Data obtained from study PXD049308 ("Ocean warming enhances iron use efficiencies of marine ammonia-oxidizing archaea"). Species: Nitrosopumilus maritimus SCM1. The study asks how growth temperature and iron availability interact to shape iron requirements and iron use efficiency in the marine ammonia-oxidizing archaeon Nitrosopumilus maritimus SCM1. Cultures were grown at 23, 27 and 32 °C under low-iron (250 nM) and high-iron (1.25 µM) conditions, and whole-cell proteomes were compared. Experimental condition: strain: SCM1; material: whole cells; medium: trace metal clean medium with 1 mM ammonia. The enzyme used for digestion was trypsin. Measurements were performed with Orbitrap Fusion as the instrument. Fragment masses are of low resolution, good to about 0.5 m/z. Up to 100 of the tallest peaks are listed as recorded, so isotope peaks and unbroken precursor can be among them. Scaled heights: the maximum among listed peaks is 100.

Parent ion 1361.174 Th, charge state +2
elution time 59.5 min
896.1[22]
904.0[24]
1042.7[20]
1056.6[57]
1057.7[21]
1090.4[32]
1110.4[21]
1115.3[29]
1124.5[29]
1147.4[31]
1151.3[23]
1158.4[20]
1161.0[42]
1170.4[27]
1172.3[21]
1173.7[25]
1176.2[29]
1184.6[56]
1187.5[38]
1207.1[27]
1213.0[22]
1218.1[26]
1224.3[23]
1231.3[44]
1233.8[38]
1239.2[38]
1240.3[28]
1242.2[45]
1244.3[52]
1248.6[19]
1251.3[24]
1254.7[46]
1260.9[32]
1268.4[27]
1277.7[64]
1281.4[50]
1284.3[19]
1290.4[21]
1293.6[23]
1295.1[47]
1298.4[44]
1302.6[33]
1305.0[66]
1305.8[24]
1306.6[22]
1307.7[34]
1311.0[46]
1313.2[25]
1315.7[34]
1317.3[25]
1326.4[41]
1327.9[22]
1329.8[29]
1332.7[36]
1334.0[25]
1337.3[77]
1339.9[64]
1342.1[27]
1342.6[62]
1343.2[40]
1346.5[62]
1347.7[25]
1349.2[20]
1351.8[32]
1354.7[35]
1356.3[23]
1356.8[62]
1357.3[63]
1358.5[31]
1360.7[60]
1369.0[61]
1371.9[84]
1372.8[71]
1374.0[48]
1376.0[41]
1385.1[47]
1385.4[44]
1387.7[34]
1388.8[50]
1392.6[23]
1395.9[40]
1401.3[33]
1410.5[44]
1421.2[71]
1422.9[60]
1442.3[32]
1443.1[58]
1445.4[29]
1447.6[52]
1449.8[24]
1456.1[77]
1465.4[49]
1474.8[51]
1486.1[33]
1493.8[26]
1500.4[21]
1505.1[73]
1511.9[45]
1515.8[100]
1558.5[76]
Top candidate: SETFQGEIDEIDTSIPQLVTEIEK
Confidence in the match: tentative
Observed mass: 2720.333 Da
Interpreted peaks:
y_9 1056.6
y_9+i 1057.7